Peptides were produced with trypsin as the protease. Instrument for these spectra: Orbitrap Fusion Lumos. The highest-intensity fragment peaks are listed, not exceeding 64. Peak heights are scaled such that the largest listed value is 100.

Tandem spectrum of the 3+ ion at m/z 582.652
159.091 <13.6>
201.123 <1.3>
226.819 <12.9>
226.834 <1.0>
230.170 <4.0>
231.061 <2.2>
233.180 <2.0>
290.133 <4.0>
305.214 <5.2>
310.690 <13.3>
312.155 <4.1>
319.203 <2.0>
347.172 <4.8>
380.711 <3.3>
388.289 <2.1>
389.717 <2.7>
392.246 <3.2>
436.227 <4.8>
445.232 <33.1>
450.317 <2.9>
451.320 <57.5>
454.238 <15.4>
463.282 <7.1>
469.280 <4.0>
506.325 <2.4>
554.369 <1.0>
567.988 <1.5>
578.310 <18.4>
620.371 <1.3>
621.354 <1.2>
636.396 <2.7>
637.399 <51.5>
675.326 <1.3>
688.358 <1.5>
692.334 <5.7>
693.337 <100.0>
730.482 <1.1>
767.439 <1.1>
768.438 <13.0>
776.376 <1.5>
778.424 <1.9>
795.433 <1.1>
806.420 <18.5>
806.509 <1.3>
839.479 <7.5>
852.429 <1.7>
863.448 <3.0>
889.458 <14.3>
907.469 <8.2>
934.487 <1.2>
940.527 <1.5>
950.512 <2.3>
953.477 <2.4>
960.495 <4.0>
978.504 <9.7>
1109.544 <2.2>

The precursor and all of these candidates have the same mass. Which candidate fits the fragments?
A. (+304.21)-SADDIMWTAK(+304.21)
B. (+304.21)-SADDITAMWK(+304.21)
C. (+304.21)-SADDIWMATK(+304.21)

B fits best.

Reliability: almost certain
Fragment annotation: 159.09 = Imm-W, 231.06 = int(DD), 305.21 = cleaved tag, 310.69 = y2-NH3++, 319.20 = y2++, 392.25 = b1, 451.32 = y1, 463.28 = b2, 578.31 = b3, 620.37 = y2-NH3, 637.40 = y2, 675.33 = b4-H2O, 693.34 = b4, 768.44 = y3, 778.42 = a5, 806.42 = b5, 839.48 = y4, 889.46 = b6-H2O, 907.47 = b6, 940.53 = y5, 950.51 = a7, 960.50 = b7-H2O, 978.50 = b7, 1109.54 = b8